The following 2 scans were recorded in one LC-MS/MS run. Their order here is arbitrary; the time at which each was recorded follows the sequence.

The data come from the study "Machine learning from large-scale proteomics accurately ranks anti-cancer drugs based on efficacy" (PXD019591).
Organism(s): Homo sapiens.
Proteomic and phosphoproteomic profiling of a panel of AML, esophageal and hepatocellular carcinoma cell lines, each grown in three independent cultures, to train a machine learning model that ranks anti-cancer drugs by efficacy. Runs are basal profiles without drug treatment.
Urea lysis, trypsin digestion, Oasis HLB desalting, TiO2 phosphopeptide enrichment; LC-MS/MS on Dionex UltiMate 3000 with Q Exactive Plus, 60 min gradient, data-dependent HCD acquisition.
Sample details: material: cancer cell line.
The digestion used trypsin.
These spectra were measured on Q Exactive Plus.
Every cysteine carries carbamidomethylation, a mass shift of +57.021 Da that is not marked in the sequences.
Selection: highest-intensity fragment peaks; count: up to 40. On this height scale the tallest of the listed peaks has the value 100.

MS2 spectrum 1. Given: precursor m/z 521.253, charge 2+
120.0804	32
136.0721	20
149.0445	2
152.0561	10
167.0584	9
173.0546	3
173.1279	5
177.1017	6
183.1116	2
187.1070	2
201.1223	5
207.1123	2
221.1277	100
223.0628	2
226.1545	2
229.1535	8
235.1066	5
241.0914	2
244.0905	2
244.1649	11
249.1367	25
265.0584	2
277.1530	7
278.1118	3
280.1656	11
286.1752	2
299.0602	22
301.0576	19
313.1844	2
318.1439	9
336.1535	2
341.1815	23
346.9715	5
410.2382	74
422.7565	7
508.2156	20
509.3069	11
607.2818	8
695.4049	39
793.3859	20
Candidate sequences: {"TFSVVPS[+79.9663]PK": "almost certain"}
Assignments:
immonium F 120.08
internal SV 187.11
internal FS-CO 207.11
a2 221.13
y2-H2O 226.15
internal FS 235.11
y2 244.16
internal PS[+79.9663] 265.06
internal SVV 286.18
y3-H3PO4 313.18
b3-H2O 318.14
b3 336.15
y4-H3PO4 410.24
y4 508.22
y5-H3PO4 509.31
y5 607.28
y7-H3PO4 695.40
y7 793.39
Retention time: 48.7 min

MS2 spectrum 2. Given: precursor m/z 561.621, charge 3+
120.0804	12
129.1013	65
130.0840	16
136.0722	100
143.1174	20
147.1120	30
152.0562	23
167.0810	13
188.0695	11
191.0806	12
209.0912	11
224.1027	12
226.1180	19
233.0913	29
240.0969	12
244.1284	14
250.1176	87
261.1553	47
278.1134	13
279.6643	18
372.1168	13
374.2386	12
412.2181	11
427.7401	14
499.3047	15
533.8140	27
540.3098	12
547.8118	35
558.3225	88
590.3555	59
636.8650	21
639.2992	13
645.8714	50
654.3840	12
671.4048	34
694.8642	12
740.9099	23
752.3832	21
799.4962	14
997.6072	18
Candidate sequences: {"NYQLS[+79.9663]PTKLPSINK": "almost certain"}
Assignments:
y1-H2O 129.10
y1-NH3 130.08
y1 147.11
y2-NH3 244.13
a2 250.12
y2 261.16
b2 278.11
y5^2+ 279.66
y3 374.24
internal PSIN 412.22
y9^2+ 499.30
y10-H3PO4^2+ 533.81
y5-H2O 540.31
y5 558.32
y11-H3PO4^2+ 590.36
y6-NH3 654.38
y6 671.40
y12-NH3^2+ 694.86
y7 799.50
y9 997.61
Retention time: 48.1 min